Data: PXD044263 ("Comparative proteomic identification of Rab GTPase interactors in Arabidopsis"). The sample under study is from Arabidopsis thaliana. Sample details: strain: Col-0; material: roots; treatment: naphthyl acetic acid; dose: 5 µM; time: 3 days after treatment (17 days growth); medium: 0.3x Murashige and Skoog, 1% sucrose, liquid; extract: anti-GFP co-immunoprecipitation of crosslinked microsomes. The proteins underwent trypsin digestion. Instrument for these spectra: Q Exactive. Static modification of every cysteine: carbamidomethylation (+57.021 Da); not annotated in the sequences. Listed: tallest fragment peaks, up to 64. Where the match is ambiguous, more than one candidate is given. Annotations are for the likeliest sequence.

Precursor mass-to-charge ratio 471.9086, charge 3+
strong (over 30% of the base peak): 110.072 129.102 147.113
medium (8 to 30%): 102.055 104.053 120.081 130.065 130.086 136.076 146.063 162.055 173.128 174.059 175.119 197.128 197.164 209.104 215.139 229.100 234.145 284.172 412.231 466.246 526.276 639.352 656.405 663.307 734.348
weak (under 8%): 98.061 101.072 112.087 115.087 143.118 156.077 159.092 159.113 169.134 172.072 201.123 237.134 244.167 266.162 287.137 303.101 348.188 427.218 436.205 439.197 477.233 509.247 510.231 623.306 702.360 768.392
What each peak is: y1+ +K 147.113 | y2+ +S 234.145 | y3+ +N 348.188 | y4+ +E 477.233 | y5+ +W 663.307 | y6+ +A 734.348 | y7++ +H 436.205 | y1-H2O+ 129.102 | y1-NH3+ 130.086 | b4-NH3+ 427.218 | internal-SDVH 439.197 | imm. E 102.055 | imm. H 110.072 | imm. W 159.092
First choice: KISDVHAWENSK - 99%
Elemental formula: C62H96N18O20
Share of listed intensity explained: 45%
Organism: Arabidopsis thaliana
Observed mass: 1412.704 Da